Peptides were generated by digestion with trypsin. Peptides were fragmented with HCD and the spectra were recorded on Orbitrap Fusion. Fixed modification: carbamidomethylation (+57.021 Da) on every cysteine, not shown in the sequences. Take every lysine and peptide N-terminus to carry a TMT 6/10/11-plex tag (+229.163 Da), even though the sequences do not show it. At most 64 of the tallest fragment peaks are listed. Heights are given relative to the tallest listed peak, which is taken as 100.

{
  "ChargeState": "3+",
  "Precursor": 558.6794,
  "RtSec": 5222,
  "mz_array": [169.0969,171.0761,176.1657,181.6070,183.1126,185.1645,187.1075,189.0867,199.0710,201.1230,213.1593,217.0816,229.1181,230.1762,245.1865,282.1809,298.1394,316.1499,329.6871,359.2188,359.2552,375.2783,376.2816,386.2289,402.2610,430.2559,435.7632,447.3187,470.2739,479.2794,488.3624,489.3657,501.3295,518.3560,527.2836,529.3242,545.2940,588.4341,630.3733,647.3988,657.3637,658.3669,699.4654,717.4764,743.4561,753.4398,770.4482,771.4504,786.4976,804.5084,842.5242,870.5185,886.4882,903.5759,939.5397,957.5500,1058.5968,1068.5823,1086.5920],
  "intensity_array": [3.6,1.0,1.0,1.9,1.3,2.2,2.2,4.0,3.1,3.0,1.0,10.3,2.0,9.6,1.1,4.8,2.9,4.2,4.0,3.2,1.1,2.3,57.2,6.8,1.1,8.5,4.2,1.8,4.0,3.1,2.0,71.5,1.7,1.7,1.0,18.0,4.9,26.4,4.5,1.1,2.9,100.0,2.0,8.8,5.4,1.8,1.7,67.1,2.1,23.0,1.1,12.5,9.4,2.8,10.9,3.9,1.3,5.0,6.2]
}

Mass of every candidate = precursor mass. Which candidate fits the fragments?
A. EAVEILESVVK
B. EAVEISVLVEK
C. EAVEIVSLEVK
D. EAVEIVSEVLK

Option D.

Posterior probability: 0.99
Identified fragments: {"658.3669": "b4", "489.3657": "y2", "771.4504": "b5", "376.2816": "y1", "588.4341": "y3", "804.5084": "y5", "529.3242": "b3", "870.5185": "b6", "939.5397": "b7-H2O", "217.0816": "int SE", "717.4764": "y4", "430.2559": "b2", "1086.5920": "b8", "743.4561": "a5", "1068.5823": "b8-H2O", "630.3733": "a4", "189.0867": "int SE-CO", "957.5500": "b7", "169.0969": "int VS-H2O", "359.2188": "b1", "199.0710": "int SE-H2O", "201.1230": "int VE-CO", "903.5759": "y6", "187.1075": "int VS", "786.4976": "y5-H2O", "229.1181": "int VE", "699.4654": "y4-H2O", "753.4398": "b5-H2O", "501.3295": "a3", "1058.5968": "a8", "359.2552": "y1-NH3", "842.5242": "a6", "245.1865": "y2^2+", "402.2610": "a2"}